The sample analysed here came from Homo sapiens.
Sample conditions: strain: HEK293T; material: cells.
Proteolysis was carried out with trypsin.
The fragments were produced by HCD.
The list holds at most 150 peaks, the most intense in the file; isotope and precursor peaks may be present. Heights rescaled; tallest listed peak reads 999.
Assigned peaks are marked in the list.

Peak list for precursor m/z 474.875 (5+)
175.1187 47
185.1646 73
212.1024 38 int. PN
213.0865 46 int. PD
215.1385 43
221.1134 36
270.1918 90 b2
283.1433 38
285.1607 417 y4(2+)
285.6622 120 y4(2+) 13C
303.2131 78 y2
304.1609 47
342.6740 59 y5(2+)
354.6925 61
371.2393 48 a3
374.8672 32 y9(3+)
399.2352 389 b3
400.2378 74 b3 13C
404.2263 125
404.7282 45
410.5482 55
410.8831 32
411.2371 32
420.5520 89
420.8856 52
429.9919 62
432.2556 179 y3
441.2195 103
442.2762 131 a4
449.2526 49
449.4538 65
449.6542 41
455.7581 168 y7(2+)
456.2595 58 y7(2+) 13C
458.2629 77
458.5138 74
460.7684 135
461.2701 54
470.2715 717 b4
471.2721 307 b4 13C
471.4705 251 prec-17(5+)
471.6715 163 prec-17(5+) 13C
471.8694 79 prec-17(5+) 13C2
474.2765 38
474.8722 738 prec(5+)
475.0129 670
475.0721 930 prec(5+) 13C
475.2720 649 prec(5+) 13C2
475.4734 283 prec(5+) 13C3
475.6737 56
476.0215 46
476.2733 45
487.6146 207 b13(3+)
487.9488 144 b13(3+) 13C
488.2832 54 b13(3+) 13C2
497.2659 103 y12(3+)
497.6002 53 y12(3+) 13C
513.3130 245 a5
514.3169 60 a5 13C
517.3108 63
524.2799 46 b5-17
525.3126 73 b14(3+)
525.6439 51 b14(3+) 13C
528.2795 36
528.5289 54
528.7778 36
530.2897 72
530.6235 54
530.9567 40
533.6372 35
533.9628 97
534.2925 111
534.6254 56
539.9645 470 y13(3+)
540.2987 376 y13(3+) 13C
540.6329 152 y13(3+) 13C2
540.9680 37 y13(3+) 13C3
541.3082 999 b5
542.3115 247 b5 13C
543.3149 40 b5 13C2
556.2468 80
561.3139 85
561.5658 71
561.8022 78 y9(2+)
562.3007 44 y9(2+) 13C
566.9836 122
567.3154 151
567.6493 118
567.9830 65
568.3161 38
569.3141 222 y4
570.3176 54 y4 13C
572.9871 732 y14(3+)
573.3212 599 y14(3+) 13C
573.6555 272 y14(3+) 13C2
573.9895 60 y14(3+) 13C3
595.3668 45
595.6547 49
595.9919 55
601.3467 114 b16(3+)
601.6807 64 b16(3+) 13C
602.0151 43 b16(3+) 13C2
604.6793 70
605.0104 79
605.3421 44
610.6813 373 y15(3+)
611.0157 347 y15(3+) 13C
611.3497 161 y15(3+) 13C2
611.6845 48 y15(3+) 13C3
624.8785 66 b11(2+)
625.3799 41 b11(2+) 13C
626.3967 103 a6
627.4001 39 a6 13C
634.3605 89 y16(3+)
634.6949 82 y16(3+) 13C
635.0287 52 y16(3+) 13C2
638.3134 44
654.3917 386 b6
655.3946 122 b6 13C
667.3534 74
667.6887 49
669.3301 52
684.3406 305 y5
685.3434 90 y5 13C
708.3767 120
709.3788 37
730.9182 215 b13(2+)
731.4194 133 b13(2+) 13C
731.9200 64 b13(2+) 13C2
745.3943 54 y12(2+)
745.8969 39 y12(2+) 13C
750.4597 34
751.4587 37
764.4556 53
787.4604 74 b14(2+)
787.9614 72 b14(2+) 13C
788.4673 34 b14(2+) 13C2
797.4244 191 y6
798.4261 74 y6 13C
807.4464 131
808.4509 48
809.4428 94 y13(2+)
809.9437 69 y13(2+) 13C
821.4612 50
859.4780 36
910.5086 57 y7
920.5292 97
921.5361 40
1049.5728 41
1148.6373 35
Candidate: RLEAALVKRPNPDILDHERK - 99%
Modifications: none | Molecular formula: C103H176N34O30 | Monoisotopic mass: 2369.3292 Da | Share of listed intensity explained: 75% | Bonds covered: 14 of 19 | Source protein: Serine/arginine repetitive matrix protein 2 (SRRM2, Q9UQ35) | Organism: Homo sapiens | Observed mass: 2369.339 Da | Order not shown by the fragments: R1-L2, R9-N11, P12-D13, R19-K20